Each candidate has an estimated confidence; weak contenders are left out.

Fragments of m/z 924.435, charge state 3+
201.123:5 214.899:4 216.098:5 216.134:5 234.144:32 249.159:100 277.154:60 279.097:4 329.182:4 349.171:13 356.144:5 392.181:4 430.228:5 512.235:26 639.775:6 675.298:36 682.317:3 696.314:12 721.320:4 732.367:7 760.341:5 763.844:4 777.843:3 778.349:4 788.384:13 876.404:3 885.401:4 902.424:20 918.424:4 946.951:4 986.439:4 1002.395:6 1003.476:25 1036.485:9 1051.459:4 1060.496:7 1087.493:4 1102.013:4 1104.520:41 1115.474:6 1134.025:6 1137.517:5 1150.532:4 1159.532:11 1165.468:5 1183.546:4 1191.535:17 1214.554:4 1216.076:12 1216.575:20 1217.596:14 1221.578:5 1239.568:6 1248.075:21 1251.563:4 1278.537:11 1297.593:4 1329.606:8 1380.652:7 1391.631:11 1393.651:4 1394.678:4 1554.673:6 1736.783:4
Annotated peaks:
216.098: int. TN
216.134: y2-H2O+
234.144: y2+
249.159: a2+
277.154: b2+
279.097: int. YD
329.182: int. TNI
349.171: y3+
356.144: int. PEE
392.181: int. YID
430.228: int. LTTN
512.235: y4+
675.298: y5+
682.317: y11-NH3++
696.314: b11++
777.843: b12++
778.349: b12++ iso1
788.384: y6+
876.404: b14-NH3++
885.401: y7-NH3+
902.424: y7+
918.424: p-H2O+++
986.439: y8-NH3+
1003.476: y8+
1036.485: b8+
1060.496: y17++
1087.493: y9-NH3+
1102.013: y18-CH4SO++
1104.520: y9+
1134.025: y18++
1159.532: y19-CH4SO++
1191.535: y19++
1216.076: y20-CH4SO++
1216.575: y20-CH4SO++ iso1
1217.596: y10+
1239.568: y20-NH3++
1248.075: y20++
1329.606: y21++
1380.652: y11+
1391.631: b11+
1554.673: b12+
Peptide: IYIDM(ox)NNRPEEYLTTNIYYDSK, firm
PTMs: oxidation on M5
Theoretical neutral mass: 2770.2796 Da
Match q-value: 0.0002
Protein: Clathrin heavy chain (PANT1444_LOCUS15705, A0A7S0HVD5)

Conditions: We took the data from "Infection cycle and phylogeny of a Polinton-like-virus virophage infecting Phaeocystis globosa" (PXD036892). Enzyme used for proteolysis: trypsin. How were the ions fragmented? By HCD.